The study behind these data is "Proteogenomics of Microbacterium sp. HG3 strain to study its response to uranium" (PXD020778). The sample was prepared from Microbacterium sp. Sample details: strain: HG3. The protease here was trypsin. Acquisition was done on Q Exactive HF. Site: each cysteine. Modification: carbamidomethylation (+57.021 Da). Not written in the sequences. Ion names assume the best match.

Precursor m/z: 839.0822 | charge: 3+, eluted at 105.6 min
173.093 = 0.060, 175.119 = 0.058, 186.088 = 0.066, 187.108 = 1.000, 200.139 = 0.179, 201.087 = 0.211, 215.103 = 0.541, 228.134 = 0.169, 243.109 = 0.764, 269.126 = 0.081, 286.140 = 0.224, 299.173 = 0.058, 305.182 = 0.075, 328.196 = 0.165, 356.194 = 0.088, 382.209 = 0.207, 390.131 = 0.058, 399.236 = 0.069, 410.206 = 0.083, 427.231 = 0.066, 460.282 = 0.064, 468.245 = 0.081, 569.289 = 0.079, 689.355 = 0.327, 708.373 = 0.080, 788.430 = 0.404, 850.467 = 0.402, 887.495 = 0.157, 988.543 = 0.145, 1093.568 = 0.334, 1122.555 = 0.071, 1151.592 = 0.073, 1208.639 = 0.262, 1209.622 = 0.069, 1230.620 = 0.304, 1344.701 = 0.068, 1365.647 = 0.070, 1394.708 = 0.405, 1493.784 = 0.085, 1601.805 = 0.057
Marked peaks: 305.182 -> y3 +GTK | 468.245 -> y4 +Y | 569.289 -> y5 +T | 850.467 -> y8 +PLA | 1093.568 -> y10 +GW | 1230.620 -> y11 +H | 243.109 -> b3 +GAN | 356.194 -> b4 +L | 427.231 -> b5 +A | 410.206 -> b5-NH3 | 328.196 -> a4 | 399.236 -> a5 | 286.140 -> VDA internal | 299.173 -> ANL internal | 390.131 -> MEE internal
Peptide call: GANLAMEEVDAAIHGWPLATYGTK
ID confidence: 0.90
Molecular formula: C112H171N29O35S | Precursor error: +1.4 ppm | Bond coverage: 9 of 23 | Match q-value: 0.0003 | Order not shown by the fragments: G1-N3, M6-I13, G15-W16, P17-A19, G22-K24